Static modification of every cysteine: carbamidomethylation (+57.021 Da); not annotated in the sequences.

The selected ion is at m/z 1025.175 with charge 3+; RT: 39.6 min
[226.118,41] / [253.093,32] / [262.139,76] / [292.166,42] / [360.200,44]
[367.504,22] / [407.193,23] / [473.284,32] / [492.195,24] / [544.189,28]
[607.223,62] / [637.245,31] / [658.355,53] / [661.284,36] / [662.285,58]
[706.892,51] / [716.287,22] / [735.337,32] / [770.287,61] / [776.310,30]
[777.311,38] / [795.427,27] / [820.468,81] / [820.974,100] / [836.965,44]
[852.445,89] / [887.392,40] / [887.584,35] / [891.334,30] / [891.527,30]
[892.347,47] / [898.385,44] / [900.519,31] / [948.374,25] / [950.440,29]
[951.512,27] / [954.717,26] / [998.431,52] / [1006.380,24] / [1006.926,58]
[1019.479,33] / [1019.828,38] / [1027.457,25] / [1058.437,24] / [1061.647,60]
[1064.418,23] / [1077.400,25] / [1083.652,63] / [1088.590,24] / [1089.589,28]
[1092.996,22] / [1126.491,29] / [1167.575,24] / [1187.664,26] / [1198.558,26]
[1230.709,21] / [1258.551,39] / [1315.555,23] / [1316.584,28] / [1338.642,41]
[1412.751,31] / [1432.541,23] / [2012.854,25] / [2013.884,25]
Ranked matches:
1. LIKAHGTAVGLPSEDDMGNSEVGHNALGAGR (90%)
Elemental formula: C128H209N41O45S | Calculated monoisotopic mass: 3072.5047 Da | Explained intensity: 26% | Bond coverage: 11 of 30 | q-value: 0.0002
What each peak is:
* 360.20 = y4
* 473.28 = y5
* 658.36 = y7
* 795.43 = y8
* 852.45 = y9
* 951.51 = y10
* 1167.58 = y12
* 1338.64 = y14
* 735.34 = y15 2+
* 2012.85 = y20
* 1006.93 = y20 2+
* 891.53 = b9
* 1061.65 = b11
* 998.43 = y20-NH3 2+
* 1019.48 = p-NH3 3+

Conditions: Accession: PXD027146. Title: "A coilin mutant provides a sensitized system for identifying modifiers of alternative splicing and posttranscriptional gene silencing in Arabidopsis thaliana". Organism: Arabidopsis thaliana. Sample conditions: strain: Col-0; material: seedlings; time: 2 weeks old. The protease used was trypsin. Tandem mass spectra were obtained on Q Exactive by means of HCD fragmentation.